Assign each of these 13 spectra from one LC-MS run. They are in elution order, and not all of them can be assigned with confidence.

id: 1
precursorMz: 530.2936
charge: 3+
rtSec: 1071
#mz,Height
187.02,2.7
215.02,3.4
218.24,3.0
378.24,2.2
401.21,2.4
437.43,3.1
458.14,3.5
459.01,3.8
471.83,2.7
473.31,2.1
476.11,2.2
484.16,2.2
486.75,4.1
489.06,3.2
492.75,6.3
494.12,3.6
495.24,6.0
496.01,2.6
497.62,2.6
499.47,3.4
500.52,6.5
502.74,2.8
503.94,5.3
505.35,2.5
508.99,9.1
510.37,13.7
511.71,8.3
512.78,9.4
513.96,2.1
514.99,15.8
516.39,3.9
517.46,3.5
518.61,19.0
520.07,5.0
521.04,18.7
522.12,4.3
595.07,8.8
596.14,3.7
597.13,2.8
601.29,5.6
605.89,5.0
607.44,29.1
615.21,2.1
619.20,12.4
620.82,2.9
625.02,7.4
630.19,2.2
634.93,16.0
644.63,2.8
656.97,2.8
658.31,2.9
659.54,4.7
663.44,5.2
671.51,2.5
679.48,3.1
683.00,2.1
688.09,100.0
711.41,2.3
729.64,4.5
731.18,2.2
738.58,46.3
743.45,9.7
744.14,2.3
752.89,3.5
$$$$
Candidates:
1) ITGEITTKQEQK[Carbamidomethyl]R (prob. 40%)
2) ITGEITTKQE[Carbamidomethyl]QKR (prob. 25%)
Annotated peaks for the first candidate: y9++ 595.07, y11++ 688.09, y12++ 738.58, b4+ 401.21

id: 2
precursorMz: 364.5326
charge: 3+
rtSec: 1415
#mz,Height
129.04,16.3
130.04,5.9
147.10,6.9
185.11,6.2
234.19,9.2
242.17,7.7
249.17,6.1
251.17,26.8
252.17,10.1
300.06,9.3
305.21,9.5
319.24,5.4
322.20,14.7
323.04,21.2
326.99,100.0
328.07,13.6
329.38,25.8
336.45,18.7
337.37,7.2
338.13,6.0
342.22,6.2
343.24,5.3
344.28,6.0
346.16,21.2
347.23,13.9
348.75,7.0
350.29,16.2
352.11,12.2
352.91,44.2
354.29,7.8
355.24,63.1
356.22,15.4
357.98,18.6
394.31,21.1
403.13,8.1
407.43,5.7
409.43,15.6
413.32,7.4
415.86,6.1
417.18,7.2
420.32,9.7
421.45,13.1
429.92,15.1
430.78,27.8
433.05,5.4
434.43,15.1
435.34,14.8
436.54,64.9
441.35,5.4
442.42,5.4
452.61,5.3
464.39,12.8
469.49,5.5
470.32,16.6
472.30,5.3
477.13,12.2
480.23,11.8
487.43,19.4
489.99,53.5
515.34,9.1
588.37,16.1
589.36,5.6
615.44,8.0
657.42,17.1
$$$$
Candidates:
1) IHALPT[Dehydrated]GDASK (prob. 80%)
Annotated peaks: y1+ 147.10, y2+ 234.19, y3+ 305.21, y4+ 420.32, y5+ 477.13, y7+ 657.42, y7++ 329.38, y9++ 421.45, y10++ 489.99, y10+++ 326.99, b2+ 251.17, b3+ 322.20, b6+ 615.44, b8++ 394.31, b9++ 429.92

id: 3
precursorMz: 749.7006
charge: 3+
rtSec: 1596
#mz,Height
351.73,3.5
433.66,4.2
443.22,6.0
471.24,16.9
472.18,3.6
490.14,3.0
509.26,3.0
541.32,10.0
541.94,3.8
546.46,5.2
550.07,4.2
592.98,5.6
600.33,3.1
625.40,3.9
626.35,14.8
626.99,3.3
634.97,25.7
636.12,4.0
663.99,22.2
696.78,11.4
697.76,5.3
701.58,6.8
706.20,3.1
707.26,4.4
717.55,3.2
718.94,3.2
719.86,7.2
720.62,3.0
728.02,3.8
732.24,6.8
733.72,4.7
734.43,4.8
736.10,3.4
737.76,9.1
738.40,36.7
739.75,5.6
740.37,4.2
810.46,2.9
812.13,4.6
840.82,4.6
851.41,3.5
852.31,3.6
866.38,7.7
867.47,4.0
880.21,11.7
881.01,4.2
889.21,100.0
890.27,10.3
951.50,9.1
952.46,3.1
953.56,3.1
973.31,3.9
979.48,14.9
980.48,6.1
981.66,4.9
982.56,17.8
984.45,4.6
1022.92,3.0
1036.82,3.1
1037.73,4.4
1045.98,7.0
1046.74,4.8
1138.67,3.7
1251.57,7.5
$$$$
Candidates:
1) GARGEPGPSGLP[Oxidation]GPP[Oxidation]GERGGP[Oxidation]GSR (prob. 70%)
Annotated peaks: y13++ 634.97, y15++ 719.86, y17++ 812.13, y19++ 889.21, y20++ 953.56, b5+ 471.24, b7+ 625.40, b10+ 866.38, b11+ 979.48, b18++ 851.41, a11+ 951.50, b19++ or y19-H2O++ 880.21, b10+ isotope 867.47, b11+ isotope 980.48

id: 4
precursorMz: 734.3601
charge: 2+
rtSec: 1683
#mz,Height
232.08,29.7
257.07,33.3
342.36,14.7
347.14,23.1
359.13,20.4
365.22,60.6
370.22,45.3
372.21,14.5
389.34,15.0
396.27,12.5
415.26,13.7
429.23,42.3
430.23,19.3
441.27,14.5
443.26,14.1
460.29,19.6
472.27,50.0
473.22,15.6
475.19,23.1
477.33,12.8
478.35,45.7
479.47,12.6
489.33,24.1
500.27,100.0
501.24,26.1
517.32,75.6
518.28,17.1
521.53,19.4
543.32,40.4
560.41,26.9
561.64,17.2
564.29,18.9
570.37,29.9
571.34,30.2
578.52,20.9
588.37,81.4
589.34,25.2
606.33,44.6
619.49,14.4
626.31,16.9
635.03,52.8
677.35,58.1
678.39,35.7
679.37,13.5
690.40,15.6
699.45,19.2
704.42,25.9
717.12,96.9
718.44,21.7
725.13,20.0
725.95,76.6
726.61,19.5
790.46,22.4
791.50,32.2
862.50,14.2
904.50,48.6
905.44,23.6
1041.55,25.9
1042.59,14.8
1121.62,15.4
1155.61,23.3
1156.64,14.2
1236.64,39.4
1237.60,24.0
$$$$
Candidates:
1) AQINHNIAMQN[Deamidated]GR (prob. 99%)
Modified residues: deamidation on N11 | Intensity explained: 35% | Bonds covered: 10 of 12
Annotated peaks: y2+ 232.08, y3+ 347.14, y4+ 475.19, y5+ 606.33, y6+ 677.35, y7+ 790.46, y8+ 904.50, y9+ 1041.55, y9++ 521.53, y10+ 1155.61, y10++ 578.52, y11++ 635.03, b5+ 564.29, b7+ 791.50, b8+ 862.50, b10+ 1121.62, b11+ 1236.64, y5-H2O+ 588.37, y8+ isotope 905.44, y9+ isotope 1042.59, y10+ isotope 1156.64, b11+ isotope 1237.60

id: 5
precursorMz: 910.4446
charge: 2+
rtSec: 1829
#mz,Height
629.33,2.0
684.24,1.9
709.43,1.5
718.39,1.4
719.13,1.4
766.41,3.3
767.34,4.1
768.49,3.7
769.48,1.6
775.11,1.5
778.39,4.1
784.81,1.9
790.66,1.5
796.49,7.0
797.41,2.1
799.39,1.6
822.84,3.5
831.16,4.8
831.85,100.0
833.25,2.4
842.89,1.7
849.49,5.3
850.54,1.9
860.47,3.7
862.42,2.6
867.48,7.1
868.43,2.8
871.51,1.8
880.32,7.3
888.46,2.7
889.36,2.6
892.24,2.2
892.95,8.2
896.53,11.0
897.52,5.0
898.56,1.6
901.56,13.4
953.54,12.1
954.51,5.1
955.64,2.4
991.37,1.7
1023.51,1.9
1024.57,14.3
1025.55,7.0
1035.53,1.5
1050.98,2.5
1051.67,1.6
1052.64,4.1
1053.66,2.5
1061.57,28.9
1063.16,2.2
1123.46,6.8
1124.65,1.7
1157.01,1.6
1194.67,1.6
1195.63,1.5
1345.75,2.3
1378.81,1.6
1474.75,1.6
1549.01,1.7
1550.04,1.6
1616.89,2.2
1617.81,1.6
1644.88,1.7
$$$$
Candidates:
1) TGP[Oxidation]P[Oxidation]GPSGIAGPP[Oxidation]GP[Oxidation]P[Oxidation]GAAGK (prob. 70%)
Annotated peaks: y7+ 629.33, y10+ 896.53, y11+ 953.54, y12+ 1024.57, y19++ 831.85, b9+ 796.49, b10+ 867.48, b17+ 1474.75, b19+ 1616.89, b9-H2O+ 778.39, b10-H2O+ 849.49, parent-H2O++ 901.56, b9+ isotope 797.41, b10-H2O+ isotope 850.54, b10+ isotope 868.43, y10+ isotope 897.52, y11+ isotope 954.51, y12+ isotope 1025.55, b19+ isotope 1617.81

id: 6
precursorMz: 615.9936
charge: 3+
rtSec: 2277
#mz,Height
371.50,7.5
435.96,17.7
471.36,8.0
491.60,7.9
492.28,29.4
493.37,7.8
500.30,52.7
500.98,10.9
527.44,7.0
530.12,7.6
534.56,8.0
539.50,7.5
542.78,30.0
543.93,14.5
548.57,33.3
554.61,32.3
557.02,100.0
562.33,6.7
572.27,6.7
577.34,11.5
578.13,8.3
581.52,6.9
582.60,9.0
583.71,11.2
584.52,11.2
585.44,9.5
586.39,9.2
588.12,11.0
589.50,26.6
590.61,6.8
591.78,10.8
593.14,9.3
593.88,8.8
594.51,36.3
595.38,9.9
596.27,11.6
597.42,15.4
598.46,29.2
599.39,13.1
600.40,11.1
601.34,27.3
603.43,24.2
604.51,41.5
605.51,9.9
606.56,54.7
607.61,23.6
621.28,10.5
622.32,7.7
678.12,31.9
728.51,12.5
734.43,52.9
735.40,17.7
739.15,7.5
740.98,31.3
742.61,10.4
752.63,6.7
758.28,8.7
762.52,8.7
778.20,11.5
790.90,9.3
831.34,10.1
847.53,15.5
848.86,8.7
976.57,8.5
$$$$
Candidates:
1) [Carbamidomethyl]-SRKLAEQELIETSER (prob. 40%)
2) SRK[Carbamidomethyl]LAEQELIETSER (prob. 25%)
3) SRKLAE[Carbamidomethyl]QELIETSER (prob. 5%)
Annotated peaks for the first candidate: y4+ 492.28, y5+ 621.28, y6+ 734.43, y7+ 847.53, y8+ 976.57, b6+ 742.61, b7++ 435.96, b8++ 500.30, b9++ 557.02, b11++ 678.12, b12++ 728.51, y4+ isotope 493.37, y6+ isotope 735.40

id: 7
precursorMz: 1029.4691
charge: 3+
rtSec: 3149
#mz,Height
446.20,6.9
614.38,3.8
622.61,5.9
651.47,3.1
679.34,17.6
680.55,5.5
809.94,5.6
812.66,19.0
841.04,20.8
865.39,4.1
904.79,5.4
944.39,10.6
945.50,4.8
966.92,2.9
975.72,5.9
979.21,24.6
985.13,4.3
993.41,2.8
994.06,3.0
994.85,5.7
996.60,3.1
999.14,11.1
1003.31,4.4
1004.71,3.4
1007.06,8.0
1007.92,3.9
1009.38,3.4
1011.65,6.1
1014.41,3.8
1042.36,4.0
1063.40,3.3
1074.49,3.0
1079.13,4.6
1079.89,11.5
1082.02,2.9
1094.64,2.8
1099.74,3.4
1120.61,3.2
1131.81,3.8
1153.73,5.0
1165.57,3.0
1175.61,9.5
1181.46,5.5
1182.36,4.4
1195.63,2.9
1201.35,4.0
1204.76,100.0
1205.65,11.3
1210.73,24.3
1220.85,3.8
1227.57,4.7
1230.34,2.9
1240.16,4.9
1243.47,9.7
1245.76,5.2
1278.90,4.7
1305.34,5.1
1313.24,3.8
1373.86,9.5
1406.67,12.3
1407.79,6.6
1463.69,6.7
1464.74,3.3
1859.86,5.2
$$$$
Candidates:
1) GLP[Oxidation]GPP[Oxidation]GAP[Oxidation]GPQGFQGPP[Oxidation]GEPGEPGGSGP[Oxidation]M[Oxidation]GPR (prob. 15%)
2) GLP[Oxidation]GPP[Oxidation]GAP[Oxidation]GPQGFQGPP[Oxidation]GEP[Oxidation]GEPGGSGPM[Oxidation]GPR (prob. 10%)
3) GLP[Oxidation]GPP[Oxidation]GAP[Oxidation]GPQGFQGPP[Oxidation]GEP[Oxidation]GEPGGSGP[Oxidation]MGPR (prob. 5%)
Annotated peaks for the first candidate: y10+ 944.39, y13+ 1227.57, y13++ 614.38, y17++ 812.66, y18++ 841.04, y21++ 1007.06, y25++ 1204.76, y26++ 1240.16, y29++ 1373.86, b8+ 679.34, b12+ 1074.49, b15+ 1406.67, b16+ 1463.69, b20+ 1859.86, b21++ 979.21, b24++ 1120.61, y10+ isotope 945.50, b15+ isotope 1407.79, b16+ isotope 1464.74

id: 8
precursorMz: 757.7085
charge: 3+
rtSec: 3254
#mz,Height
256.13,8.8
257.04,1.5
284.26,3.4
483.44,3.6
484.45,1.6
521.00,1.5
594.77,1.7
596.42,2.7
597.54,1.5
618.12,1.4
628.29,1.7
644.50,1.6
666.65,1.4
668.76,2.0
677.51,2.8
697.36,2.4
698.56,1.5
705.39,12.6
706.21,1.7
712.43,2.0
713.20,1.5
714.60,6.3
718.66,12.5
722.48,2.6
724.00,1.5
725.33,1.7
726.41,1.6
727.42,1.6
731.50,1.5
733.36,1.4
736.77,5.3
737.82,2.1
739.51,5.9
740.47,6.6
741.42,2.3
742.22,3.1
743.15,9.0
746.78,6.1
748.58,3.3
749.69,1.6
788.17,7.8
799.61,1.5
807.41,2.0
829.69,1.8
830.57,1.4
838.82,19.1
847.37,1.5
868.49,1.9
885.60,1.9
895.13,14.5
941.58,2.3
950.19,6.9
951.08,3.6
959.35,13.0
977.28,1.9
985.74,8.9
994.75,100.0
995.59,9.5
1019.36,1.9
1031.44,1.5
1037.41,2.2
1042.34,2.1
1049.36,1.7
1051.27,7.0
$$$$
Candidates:
1) [Carbamidomethyl]-ILAQITGTEHLTESENDNTK (prob. 80%)
Annotated peaks: y9+ 1037.41, y14++ 788.17, y15++ 838.82, y16++ 895.13, y17++ 959.35, y18++ 994.75, y19++ 1051.27, b2+ 284.26, b4+ 483.44, b5+ 596.42, b6+ 697.36, y18-H2O++ 985.74, a2+ 256.13, b4+ isotope 484.45

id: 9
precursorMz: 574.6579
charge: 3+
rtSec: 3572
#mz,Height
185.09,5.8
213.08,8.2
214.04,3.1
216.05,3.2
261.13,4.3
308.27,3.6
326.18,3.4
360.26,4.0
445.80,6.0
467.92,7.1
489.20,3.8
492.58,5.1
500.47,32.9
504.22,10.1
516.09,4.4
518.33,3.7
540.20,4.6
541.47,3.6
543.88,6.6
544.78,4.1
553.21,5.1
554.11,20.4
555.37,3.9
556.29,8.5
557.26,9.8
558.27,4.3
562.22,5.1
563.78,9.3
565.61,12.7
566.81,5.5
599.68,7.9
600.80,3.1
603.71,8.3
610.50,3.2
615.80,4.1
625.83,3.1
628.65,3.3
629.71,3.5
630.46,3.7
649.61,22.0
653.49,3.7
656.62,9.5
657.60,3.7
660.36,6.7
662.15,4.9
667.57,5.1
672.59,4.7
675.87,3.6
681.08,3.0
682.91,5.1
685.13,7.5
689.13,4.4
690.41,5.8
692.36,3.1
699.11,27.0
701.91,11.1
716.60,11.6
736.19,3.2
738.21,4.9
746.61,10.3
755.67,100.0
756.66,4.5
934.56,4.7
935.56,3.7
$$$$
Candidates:
1) VIIVVK[Carbamidomethyl]DGPGFYTTR (prob. 25%)
2) VIIVVKD[Carbamidomethyl]GPGFYTTR (prob. 10%)
Annotated peaks for the first candidate: y4+ 540.20, y11++ 649.61, y12++ 699.11, y13++ 755.67, y13+++ 504.22, b2+ 213.08, b3+ 326.18, b10++ 518.33, y13-H2O++ 746.61, b3-H2O+ 308.27

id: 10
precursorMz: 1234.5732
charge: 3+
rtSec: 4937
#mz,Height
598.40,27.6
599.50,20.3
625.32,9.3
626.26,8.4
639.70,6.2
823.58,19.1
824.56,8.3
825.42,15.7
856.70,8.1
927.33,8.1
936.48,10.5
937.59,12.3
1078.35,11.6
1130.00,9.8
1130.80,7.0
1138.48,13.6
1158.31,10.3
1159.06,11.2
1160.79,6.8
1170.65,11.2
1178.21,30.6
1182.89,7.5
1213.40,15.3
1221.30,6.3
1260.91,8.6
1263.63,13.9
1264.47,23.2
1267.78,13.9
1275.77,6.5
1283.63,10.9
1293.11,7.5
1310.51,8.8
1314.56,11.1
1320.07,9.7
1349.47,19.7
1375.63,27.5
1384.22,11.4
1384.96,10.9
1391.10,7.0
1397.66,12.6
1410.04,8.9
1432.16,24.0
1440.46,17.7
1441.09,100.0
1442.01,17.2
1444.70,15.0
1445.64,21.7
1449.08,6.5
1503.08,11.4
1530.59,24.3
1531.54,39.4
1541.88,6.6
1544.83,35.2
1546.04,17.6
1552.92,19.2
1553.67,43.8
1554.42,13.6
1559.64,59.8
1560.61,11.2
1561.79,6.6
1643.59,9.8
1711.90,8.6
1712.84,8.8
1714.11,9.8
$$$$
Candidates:
1) TGDSGPAGPP[Oxidation]GP[Oxidation]P[Oxidation]GPPGP[Oxidation]PGPPSGGYDFSFLPQPPQEK (prob. 10%)
2) TGDSGPAGPPGP[Oxidation]P[Oxidation]GP[Oxidation]PGPP[Oxidation]GPPSGGYDFSFLPQPPQEK (prob. 5%)
3) TGDSGPAGPP[Oxidation]GPP[Oxidation]GP[Oxidation]PGP[Oxidation]PGPPSGGYDFSFLPQPPQEK (prob. 5%)
4) TGDSGPAGPPGP[Oxidation]P[Oxidation]GPP[Oxidation]GP[Oxidation]PGPPSGGYDFSFLPQPPQEK (prob. 5%)
Annotated peaks for the first candidate: y5+ 598.40, y7+ 823.58, y8+ 936.48, y10+ 1170.65, y21++ 1130.00, y22++ 1158.31, y25++ 1283.63, y30++ 1530.59, b17+ 1444.70, b20+ 1711.90, b20++ 856.70, b29++ 1310.51, b31++ 1440.46, b33++ 1552.92, b36++ 1714.11, b8-H2O+ 625.32, a10+ 825.42, y7+ isotope 824.56, b20+ isotope 1712.84

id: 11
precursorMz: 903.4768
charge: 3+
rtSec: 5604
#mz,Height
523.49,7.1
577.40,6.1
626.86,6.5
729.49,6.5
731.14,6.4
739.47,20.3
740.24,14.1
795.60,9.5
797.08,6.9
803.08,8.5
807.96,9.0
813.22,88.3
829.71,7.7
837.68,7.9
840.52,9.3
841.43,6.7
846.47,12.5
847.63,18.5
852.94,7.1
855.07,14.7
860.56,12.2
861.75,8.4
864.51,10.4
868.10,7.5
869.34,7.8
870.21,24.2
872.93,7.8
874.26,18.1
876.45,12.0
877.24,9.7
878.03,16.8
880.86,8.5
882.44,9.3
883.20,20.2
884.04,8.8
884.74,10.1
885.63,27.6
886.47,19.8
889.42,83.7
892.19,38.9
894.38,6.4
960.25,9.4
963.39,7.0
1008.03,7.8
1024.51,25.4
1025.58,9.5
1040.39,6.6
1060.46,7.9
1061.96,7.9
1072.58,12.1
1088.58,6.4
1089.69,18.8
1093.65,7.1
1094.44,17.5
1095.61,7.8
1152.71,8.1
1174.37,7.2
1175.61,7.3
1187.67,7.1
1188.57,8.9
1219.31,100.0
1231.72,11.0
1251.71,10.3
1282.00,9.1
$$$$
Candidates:
1) [Carbamyl]-GATPYGGVKLEDLIVKDGLTDVYNK (prob. 75%)
Annotated peaks: y4+ 523.49, y9+ 1024.51, y10+ 1152.71, y11+ 1251.71, y14++ 797.08, y19++ 1060.46, y22+++ 813.22, b12+ 1231.72, b21++ 1093.65, b24++ 1282.00, b24+++ 855.07, y6+ or y13++ 739.47, a9+ or y23+++ 846.47, y9+ isotope 1025.58

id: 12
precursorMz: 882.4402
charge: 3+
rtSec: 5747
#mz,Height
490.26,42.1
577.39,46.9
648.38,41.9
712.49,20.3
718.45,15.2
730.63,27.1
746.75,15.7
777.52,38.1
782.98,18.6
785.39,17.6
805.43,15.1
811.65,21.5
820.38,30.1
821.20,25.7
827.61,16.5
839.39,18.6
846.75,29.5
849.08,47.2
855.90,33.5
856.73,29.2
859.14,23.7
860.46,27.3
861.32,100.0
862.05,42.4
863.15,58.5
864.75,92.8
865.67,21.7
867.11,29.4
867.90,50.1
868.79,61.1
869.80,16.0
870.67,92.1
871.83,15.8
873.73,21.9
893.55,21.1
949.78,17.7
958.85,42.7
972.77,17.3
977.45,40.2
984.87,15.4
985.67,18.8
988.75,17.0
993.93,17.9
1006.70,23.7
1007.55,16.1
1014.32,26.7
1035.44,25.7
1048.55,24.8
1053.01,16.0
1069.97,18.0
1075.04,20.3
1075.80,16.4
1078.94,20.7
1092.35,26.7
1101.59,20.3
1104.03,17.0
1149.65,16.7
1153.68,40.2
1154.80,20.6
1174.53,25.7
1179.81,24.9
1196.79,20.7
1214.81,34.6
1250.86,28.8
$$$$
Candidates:
1) SSVK[Carbamyl]TLAYLFSGAQTAEAEASSGGAAK (prob. 55%)
2) [Carbamyl]-SSVKTLAYLFSGAQTAEAEASSGGAAK (prob. 25%)
Annotated peaks for the first candidate: y6+ 490.26, y7+ 577.39, y8+ 648.38, y9+ 777.52, y11+ 977.45, y12+ 1048.55, y13+ 1149.65, y17++ 746.75, y18++ 820.38, y20++ 958.85, y21++ 993.93, b7+ 730.63, b8+ 893.55, b9+ 1006.70, b10+ 1153.68, b20++ 1035.44, b21++ 1078.94, b25++ 1214.81, b7-H2O+ 712.49, b9+ isotope 1007.55, b10+ isotope 1154.80

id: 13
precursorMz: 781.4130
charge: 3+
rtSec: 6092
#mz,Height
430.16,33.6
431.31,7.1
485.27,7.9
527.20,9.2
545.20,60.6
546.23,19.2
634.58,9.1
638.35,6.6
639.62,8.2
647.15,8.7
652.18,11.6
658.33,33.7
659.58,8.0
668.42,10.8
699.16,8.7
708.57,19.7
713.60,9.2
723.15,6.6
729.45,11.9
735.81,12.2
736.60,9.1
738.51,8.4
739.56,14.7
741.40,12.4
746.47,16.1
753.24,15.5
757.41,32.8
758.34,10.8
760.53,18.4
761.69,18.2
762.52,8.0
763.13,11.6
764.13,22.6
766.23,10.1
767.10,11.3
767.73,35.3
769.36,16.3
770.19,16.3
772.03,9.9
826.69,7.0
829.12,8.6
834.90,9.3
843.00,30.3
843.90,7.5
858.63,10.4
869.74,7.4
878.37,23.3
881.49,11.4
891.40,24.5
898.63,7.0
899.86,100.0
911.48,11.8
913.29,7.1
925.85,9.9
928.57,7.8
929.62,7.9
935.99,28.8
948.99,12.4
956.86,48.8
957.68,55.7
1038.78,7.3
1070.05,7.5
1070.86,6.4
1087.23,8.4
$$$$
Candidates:
1) LKGADPEDVITGAFK[Carbamyl]VLDPEGK (prob. 90%)
Modified residues: carbamylation on K15 | Intensity explained: 41% | Bonds covered: 8 of 21
Annotated peaks: y4+ 430.16, y5+ 545.20, y6+ 658.33, y7+ 757.41, y8+ 928.57, y17++ 929.62, b5+ 485.27, b13++ 634.58, b16++ 843.00, b17++ 899.86, b18++ 956.86, b20++ 1070.05, y5-H2O+ 527.20, y8-NH3+ 911.48, y4+ isotope 431.31, y5+ isotope 546.23, y7+ isotope 758.34

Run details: The sample material stems from Mus musculus. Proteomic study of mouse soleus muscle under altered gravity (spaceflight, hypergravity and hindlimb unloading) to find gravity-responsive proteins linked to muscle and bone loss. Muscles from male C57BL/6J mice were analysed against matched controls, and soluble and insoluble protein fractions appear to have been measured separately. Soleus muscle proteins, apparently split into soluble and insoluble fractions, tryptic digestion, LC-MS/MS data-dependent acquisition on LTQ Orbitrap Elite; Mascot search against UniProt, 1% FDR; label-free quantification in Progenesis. The peptides come from proteins digested with trypsin. Instrument = LTQ Orbitrap Elite. Fragment masses are of low resolution, good to about 0.5 m/z.